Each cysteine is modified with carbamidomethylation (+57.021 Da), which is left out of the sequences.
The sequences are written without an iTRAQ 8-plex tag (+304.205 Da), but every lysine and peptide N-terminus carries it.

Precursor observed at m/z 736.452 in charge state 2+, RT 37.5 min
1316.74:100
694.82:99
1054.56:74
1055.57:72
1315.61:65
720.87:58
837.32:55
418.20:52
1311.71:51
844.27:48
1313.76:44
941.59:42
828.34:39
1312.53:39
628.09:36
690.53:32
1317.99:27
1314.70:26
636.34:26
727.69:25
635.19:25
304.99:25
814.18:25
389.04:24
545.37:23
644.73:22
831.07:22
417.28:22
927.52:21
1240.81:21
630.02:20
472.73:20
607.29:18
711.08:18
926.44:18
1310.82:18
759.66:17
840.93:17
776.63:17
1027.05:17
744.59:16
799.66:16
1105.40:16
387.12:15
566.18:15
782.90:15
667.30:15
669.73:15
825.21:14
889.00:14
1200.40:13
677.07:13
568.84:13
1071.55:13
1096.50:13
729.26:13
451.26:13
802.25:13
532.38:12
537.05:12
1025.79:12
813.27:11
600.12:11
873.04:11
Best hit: ILIAEGWIPR
Reliability: 95%
Modified residues: only the fixed ones | Elemental formula: C63[13C]7H114N17[15N]O16 | Bonds covered: 4 of 9 | Order taken from the database: A4-E5, G6-R10
What each peak is:
y(5): 628.09
y(7) +AE: 828.34
y(8) +I: 941.59
y(9) +L: 1054.56
b(1) +I: 418.20
b(5): 844.27
precursor-18^2: 727.69

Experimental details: The origin of the sample is Saccharomyces cerevisiae. Yeast digests labelled with TMTpro following the SL-TMT protocol; analysed on Orbitrap Fusion/Fusion Lumos by real-time search SPS-MS3 or high-resolution MS2. Peptides were generated by digestion with trypsin. The data were collected using CID fragmentation. Fragment masses are of low resolution, good to about 0.5 m/z.